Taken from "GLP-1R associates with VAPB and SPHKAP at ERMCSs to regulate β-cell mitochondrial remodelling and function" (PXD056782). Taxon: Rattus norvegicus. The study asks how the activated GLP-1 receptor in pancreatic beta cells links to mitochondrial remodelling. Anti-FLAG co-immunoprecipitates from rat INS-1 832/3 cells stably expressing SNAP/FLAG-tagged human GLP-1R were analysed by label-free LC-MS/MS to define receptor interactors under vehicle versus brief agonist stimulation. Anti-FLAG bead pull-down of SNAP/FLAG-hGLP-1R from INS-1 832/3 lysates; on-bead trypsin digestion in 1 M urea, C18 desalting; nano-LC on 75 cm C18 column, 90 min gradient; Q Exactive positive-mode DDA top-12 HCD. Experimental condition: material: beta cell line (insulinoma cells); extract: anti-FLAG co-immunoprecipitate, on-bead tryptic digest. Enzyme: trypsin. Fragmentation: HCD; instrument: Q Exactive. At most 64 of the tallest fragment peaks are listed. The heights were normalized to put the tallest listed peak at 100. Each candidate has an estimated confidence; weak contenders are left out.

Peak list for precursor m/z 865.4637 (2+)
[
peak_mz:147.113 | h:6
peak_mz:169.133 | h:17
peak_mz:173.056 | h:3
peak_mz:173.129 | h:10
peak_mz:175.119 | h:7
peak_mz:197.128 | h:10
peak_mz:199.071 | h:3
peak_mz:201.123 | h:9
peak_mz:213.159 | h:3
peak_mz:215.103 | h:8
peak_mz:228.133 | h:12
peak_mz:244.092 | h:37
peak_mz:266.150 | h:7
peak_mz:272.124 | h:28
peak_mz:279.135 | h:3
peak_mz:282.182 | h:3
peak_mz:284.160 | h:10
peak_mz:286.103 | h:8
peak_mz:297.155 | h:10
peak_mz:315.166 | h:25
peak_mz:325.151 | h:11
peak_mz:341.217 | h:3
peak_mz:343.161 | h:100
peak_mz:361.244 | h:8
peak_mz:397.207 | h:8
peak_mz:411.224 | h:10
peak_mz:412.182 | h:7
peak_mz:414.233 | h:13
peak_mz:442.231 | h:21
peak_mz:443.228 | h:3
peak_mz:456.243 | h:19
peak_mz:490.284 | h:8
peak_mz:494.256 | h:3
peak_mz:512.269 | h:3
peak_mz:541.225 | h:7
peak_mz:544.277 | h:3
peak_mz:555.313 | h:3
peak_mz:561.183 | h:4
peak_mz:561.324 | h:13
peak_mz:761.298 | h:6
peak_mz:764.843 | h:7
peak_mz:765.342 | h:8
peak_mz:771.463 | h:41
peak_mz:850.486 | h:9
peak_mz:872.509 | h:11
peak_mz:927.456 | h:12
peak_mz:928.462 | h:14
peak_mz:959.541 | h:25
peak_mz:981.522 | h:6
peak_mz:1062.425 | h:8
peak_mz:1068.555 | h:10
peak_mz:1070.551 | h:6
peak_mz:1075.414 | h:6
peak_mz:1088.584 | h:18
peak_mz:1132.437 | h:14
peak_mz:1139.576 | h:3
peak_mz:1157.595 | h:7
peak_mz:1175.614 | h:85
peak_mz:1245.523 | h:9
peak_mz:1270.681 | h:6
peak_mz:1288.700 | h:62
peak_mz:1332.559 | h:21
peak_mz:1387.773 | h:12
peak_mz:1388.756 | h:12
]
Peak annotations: [(147.113, "y1 +K"), (361.244, "y3 +TI"), (490.284, "y4 +E"), (561.324, "y5 +A"), (771.463, "y7 +PI"), (872.509, "y8 +T"), (959.541, "y9 +S"), (1088.584, "y10 +E"), (1175.614, "y11 +S"), (1288.700, "y12 +I"), (1387.773, "y13 +V"), (215.103, "b2 +VD"), (272.124, "b3 +G"), (343.161, "b4 +A"), (442.231, "b5 +V"), (555.313, "b6 +I"), (1157.595, "y11-H2O"), (1270.681, "y12-H2O"), (325.151, "b4-H2O"), (315.166, "a4"), (414.233, "a5"), (173.056, "DG internal"), (173.129, "IS-CO internal"), (201.123, "IS internal"), (213.159, "VI internal"), (228.133, "GAV internal"), (244.092, "DGA internal"), (282.182, "PIA internal"), (341.217, "GAVI internal"), (411.224, "PIAE internal"), (512.269, "PIAET internal")]
Call: VDGAVISESTPIAETIK (prob. 99%)
Chemical formula: C75H128N18O28 | Theoretical neutral mass: 1728.9145 Da | Mass error: -1.0 ppm | Explained intensity: 68% | Cleavages seen: 13 of 16 | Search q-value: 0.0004 | Source protein: Lamina-associated polypeptide 2, isoform beta (Tmpo, Q62733) | Neutral mass: 1728.913 Da